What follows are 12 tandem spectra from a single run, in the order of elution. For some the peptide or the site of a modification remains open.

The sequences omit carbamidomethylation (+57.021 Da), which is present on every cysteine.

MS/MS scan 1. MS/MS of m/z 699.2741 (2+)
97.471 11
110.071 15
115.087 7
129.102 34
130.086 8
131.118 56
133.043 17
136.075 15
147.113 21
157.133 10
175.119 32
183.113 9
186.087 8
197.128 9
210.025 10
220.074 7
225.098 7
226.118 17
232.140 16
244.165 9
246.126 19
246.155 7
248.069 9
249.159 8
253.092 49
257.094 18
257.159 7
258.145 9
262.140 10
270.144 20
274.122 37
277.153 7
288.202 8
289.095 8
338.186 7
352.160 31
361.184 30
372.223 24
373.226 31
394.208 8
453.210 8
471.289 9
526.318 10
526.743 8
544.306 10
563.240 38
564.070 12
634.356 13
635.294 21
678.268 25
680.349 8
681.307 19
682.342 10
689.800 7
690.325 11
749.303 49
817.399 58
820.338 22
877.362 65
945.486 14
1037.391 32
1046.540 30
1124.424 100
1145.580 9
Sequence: LCSCGAADSDEGR
ID confidence: 99%
Runners-up: -
Mass error: -0.8 ppm; Species: Mus musculus
Fragment annotation: 1124.424 (y11); 877.362 (y9); 749.303 (y7); 563.240 (y5); 274.122 (b2); 175.119 (y1); 1037.391 (y10); 361.184 (y3); 678.268 (y6); 820.338 (y8); 246.126 (a2); 133.043 (Imm-C(cam)); 232.140 (y2); 289.095 (int. CGA)

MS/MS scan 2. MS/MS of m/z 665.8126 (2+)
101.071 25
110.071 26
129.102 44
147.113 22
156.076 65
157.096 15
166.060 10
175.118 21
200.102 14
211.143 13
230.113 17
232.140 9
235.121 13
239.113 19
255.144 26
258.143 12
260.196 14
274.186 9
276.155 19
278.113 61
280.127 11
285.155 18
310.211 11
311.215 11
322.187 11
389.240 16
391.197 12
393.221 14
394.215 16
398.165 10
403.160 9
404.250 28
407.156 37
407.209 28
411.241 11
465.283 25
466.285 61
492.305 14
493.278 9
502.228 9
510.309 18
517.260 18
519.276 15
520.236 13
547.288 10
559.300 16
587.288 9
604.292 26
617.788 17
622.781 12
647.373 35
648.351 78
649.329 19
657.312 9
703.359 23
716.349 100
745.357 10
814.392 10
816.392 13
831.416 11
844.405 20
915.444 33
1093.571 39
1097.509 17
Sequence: ADTQAQPQMQGR
ID confidence: 90%
Runners-up: -
Mass error: +0.8 ppm; Species: Mus musculus
Fragment annotation: 716.349 (y6); 915.444 (y8); 101.071 (Imm-Q); 175.118 (y1); 844.405 (y7); 398.165 (b4-H2O); 232.140 (y2)

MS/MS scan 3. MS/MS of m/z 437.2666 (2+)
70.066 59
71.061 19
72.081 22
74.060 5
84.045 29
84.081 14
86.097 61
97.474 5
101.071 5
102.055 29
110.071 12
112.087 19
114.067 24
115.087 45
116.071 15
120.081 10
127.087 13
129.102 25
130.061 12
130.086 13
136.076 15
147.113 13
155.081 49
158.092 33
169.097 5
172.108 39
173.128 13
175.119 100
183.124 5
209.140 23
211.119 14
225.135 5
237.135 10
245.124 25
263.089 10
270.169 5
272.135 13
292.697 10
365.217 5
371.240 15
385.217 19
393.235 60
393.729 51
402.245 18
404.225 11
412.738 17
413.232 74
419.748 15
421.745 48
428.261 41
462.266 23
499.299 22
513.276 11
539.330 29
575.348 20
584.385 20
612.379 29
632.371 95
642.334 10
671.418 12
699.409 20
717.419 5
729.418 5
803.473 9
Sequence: TQRLLSR
ID confidence: 25%
Runners-up: anything else (confidence 75%)
Fragment annotation: 175.119 (y1); 86.097 (Imm-L/I); 428.261 (precursor-H2O^2); 158.092 (y1-NH3); 84.045 (Imm-Q-NH3); 612.379 (b5); 245.124 (y2-NH3); 499.299 (b4); 584.385 (a5); 699.409 (b6); 112.087 (Imm-R-NH3); 671.418 (a6); 101.071 (Imm-Q); 74.060 (a1)

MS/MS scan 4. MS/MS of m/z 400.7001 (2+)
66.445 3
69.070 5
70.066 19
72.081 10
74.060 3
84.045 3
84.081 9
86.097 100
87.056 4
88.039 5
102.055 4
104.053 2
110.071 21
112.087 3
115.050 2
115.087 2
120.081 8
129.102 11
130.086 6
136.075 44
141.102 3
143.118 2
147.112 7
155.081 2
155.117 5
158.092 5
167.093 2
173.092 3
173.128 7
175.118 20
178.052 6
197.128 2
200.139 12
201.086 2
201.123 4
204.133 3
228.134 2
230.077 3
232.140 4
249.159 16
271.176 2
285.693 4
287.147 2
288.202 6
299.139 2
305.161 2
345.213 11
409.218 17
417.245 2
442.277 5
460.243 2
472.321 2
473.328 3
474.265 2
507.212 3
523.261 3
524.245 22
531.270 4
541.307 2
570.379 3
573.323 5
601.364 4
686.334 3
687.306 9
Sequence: unknown

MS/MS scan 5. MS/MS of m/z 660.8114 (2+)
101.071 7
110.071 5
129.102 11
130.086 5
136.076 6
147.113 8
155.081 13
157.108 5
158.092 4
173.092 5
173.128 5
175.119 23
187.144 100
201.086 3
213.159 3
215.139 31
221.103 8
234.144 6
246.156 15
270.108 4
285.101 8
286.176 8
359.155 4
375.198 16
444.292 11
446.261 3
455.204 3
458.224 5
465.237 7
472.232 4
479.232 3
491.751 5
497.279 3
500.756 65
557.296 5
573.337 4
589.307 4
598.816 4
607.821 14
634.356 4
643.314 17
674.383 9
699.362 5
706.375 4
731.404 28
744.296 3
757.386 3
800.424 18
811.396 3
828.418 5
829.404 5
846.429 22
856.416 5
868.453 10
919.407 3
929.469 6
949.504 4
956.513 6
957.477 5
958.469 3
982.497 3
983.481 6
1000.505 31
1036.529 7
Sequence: M(ox)HSSEVGPFVSK
ID confidence: 90%
Runners-up: -
Mass error: -7.4 ppm; Species: Mus musculus
Fragment annotation: 129.102 (y1-H2O); 147.113 (y1); 221.103 (b2-CH4SO); 285.101 (b2); 1036.529 (y10); 234.144 (y2); 130.086 (y1-NH3); 110.071 (Imm-H); 634.356 (y6); 949.504 (y9); 744.296 (b7)

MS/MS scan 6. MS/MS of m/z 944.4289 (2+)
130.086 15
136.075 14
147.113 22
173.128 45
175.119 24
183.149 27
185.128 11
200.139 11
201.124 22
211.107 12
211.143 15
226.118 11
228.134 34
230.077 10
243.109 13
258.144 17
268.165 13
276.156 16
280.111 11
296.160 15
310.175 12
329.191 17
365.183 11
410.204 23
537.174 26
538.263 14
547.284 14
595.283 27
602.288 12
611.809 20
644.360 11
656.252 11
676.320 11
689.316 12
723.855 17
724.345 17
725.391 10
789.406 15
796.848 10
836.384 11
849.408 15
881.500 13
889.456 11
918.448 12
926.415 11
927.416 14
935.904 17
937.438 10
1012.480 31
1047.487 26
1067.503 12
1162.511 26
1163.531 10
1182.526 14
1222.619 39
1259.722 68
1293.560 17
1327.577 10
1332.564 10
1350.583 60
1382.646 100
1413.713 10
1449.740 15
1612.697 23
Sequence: unidentified

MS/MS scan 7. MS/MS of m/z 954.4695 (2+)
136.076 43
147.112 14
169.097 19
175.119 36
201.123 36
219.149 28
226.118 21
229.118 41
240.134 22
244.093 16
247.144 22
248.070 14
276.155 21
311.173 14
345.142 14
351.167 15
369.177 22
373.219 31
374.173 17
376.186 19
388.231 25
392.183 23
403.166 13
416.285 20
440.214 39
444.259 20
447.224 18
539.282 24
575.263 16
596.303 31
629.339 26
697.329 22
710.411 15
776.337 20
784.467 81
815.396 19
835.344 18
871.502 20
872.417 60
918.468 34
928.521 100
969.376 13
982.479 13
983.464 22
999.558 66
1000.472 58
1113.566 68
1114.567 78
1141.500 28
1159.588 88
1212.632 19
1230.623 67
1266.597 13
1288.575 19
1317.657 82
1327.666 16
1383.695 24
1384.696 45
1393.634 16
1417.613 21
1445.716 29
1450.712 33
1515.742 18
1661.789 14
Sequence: FVTDQSACAGSPSLVAAAR
ID confidence: 99%
Runners-up: -
Mass error: +2.0 ppm; Species: Mus musculus
Fragment annotation: 928.521 (y10); 1159.588 (y12); 1317.657 (y14); 784.467 (y8); 1230.623 (y13); 999.558 (y11); 872.417 (y18-NH3^2); 175.119 (y1); 1445.716 (y15); 219.149 (a2); 388.231 (y4); 247.144 (b2); 871.502 (y9); 345.142 (int. TDQ); 1661.789 (y17)
Further peaks fit a co-eluting peptide: EVYMGNVIQGGEGQAPTR, charge 2, m/z 953.46; its peaks: 229.118 (b2); 373.219 (y3); 392.183 (b3); 444.259 (y4); 629.339 (y6); 815.396 (y8); 1113.566 (y11); 1212.632 (y12); 1383.695 (y14)

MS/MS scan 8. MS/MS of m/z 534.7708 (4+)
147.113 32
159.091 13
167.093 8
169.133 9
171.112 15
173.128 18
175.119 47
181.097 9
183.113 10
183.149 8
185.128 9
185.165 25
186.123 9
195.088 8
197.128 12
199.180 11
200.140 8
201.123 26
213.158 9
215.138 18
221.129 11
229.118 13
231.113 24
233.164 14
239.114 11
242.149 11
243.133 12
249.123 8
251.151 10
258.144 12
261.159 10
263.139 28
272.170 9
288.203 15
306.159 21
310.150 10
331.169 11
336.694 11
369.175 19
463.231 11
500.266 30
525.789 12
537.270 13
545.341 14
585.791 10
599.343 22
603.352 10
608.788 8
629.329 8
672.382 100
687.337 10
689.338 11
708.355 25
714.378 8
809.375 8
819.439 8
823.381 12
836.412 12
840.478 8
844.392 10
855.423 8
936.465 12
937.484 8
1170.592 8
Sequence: VATHLEDLSPHLDPTAYEK
ID confidence: 90%
Runners-up: -
Mass error: +0.3 ppm; Species: Mus musculus
Fragment annotation: 147.113 (y1); 708.355 (y6); 171.112 (b2); 537.270 (y9^2); 258.144 (y2-H2O); 936.465 (y8); 823.381 (y7); 585.791 (y10^2); 855.423 (y15-H2O^2)

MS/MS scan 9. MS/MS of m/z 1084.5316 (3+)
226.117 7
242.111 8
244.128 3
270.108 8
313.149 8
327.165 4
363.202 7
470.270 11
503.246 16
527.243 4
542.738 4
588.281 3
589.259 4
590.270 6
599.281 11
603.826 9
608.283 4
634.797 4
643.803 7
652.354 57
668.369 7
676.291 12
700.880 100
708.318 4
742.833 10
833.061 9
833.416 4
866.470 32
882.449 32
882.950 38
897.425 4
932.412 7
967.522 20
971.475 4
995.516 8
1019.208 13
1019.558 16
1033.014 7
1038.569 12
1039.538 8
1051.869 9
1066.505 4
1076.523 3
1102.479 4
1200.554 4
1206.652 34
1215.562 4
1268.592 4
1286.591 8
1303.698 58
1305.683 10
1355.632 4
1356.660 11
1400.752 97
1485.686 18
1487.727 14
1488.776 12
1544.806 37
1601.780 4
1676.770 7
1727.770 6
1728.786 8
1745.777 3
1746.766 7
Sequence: unidentified

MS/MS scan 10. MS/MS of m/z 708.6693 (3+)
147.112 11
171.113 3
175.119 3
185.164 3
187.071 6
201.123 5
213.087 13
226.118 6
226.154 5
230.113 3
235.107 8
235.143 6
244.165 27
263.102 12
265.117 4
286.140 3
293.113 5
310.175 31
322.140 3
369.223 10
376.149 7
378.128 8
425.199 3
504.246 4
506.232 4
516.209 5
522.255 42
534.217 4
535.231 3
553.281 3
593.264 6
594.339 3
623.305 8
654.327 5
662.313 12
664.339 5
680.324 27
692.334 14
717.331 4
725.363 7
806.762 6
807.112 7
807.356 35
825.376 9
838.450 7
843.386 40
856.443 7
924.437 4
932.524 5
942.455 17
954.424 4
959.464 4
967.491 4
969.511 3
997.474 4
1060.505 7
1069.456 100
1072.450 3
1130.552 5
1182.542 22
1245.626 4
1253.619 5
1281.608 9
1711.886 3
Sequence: unidentified

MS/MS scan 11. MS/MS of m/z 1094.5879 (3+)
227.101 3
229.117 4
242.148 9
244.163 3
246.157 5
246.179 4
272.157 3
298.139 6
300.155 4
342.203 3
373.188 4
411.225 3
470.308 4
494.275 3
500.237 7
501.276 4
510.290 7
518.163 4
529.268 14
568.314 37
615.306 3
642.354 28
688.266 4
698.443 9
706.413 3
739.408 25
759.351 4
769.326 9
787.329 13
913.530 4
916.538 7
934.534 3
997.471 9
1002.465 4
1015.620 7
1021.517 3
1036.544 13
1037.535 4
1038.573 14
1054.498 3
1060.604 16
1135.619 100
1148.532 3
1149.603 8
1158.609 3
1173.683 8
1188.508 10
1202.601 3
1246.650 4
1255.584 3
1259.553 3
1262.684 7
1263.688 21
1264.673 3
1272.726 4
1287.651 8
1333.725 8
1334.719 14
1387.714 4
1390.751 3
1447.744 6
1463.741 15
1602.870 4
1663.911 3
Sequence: GGCDQGLVPIPLLANLTVEAQPPWLPGLEAR
ID confidence: 90%
Runners-up: -
Mass error: +4.3 ppm; Species: Mus musculus
Fragment annotation: 1135.619 (y10); 568.314 (y10^2); 642.354 (y6); 1263.688 (y11); 1463.741 (y13); 1334.719 (y12); 1038.573 (y9); 787.329 (b8); 769.326 (b8-H2O); 997.471 (b10); 246.157 (y2); 688.266 (b7); 300.155 (int. VEA); 518.163 (b5); 1246.650 (y11-NH3); 229.117 (int. VE); 494.275 (int. PPWL); 1663.911 (y15)

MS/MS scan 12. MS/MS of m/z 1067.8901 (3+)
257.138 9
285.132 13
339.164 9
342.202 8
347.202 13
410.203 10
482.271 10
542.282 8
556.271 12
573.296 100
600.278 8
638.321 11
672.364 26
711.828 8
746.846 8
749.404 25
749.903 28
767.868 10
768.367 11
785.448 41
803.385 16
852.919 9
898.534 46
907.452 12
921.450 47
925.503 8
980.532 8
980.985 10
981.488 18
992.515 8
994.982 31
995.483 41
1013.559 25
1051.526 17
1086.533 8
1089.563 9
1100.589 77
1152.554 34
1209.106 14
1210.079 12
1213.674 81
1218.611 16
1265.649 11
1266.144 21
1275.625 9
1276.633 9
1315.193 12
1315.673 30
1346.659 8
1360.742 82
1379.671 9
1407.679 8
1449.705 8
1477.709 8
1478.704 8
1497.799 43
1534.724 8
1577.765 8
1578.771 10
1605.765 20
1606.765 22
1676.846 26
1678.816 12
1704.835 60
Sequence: IPDRPYSLFEGMAGAVHFLSDILVPETAR
ID confidence: 99%
Runners-up: -
Mass error: +4.9 ppm; Species: Mus musculus
Fragment annotation: 573.296 (y5); 1360.742 (y12); 1213.674 (y11); 1100.589 (y10); 1704.835 (b16); 921.450 (b17^2); 898.534 (y8); 1497.799 (y13); 785.448 (y7); 995.483 (b18^2 M+1); 1152.554 (b21^2); 994.982 (b18^2); 749.903 (y13^2 M+1); 672.364 (y6); 1676.846 (a16); 1013.559 (y9); 749.404 (y13^2); 1606.765 (b15 M+1); 1266.144 (b23^2 M+1); 1605.765 (b15); 1051.526 (b19^2); 803.385 (b15^2); 1218.611 (b10); 1209.106 (b22^2); 347.202 (y3); 285.132 (int. HF); 556.271 (y5-NH3); 638.321 (b11^2); 1265.649 (b23^2); 768.367 (b14^2 M+1); 1578.771 (a15 M+1); 482.271 (b4); 767.868 (b14^2); 1089.563 (b9); 257.138 (int. HF-CO); 852.919 (b16^2); 1276.633 (b11 M+1); 1275.625 (b11); 1534.724 (b14); 1478.704 (b13 M+1); 1086.533 (b20-NH3^2); 992.515 (y19^2); 542.282 (y10-NH3^2); 342.202 (int. DIL); 1577.765 (a15); 1477.709 (b13); 1449.705 (a13)

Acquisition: Species: Mus musculus. The proteins were cleaved with trypsin. Instrument: Q Exactive Plus (fragmentation by HCD).